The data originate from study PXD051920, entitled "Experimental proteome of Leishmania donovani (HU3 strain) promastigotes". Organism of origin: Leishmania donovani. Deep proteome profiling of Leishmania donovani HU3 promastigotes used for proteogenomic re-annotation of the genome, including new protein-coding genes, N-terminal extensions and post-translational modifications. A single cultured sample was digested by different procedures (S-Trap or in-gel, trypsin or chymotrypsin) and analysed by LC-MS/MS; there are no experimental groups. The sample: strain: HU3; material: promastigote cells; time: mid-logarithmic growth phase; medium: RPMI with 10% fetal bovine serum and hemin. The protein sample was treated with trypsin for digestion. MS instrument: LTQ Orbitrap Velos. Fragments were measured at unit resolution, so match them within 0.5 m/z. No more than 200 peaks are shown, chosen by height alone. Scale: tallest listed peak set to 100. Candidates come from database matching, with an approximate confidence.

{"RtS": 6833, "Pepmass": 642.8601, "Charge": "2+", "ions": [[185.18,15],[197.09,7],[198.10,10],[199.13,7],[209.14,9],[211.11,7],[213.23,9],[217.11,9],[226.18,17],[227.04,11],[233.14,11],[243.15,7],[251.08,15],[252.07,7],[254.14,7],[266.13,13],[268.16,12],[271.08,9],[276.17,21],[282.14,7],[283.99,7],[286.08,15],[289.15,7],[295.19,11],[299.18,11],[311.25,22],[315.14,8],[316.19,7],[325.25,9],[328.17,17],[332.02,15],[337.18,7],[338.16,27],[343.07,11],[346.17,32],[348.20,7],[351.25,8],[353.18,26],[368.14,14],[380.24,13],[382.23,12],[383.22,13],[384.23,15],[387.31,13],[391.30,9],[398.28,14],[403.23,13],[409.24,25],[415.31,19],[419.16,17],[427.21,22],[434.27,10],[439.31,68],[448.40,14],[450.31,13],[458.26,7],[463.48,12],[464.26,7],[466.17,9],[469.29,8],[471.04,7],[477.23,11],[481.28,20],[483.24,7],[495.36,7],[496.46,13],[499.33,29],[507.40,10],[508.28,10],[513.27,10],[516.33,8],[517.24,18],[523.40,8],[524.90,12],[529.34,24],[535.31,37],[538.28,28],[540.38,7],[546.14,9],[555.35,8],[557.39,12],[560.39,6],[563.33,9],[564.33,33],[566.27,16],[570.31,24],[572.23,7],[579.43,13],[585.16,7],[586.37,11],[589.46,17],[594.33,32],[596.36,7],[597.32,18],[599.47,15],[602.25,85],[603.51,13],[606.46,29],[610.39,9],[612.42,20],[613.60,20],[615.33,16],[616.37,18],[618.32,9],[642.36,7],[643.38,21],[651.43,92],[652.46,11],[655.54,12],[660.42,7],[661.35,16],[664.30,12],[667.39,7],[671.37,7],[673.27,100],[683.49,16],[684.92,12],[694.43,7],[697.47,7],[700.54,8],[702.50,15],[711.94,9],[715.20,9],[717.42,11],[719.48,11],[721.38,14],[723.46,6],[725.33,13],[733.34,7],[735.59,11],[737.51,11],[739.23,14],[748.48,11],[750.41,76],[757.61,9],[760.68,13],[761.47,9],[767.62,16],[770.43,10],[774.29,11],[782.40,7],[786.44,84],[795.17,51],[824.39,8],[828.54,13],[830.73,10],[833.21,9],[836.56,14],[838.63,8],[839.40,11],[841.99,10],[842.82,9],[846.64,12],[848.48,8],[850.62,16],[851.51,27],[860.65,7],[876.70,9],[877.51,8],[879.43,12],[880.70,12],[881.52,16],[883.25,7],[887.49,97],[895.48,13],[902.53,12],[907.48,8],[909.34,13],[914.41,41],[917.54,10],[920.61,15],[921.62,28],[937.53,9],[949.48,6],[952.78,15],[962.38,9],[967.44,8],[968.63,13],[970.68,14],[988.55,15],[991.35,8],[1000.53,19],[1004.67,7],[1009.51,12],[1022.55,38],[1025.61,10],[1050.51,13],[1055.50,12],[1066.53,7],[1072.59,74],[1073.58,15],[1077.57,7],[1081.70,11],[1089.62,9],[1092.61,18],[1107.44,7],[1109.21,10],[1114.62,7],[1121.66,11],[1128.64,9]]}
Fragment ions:
- 276.17: y2 +TR
- 439.31: y3 +Y
- 602.25: y4 +Y
- 673.27: y5 +A
- 786.44: y6 +L
- 914.41: y7 +Q
- 1072.59: y9 +SA
- 213.23: b2 +VL
- 499.33: b5 +SAQ
- 612.42: b6 +L
- 683.49: b7 +A
- 846.64: b8 +Y
- 1009.51: b9 +Y
- 282.14: b3-H2O
- 353.18: b4-H2O
- 594.33: b6-H2O
- 1092.61: b10-H2O
- 185.18: a2
- 1073.58: y9 iso1
Call: VLSAQLAYYTR
Confidence: very likely, 90%
Elemental formula: C59H93N15O17
Calculated mass: 1283.6874 Da
Error: +14.2 ppm
Intensity explained: 22%
Backbone bonds with an ion: 7 of 10
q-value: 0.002
Neutral mass: 1283.706 Da